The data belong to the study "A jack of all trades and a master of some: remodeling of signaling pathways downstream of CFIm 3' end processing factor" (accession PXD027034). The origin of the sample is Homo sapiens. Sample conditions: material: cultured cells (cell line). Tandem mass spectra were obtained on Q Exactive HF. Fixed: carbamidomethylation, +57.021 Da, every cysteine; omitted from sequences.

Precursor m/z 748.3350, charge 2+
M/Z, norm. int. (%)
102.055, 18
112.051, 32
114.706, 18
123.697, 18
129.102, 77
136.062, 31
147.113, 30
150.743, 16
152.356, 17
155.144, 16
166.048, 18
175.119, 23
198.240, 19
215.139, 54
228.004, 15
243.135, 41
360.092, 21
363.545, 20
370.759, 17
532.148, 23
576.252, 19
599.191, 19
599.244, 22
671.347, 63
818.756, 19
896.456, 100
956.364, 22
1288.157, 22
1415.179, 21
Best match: none found
Observed mass: 1494.655 Da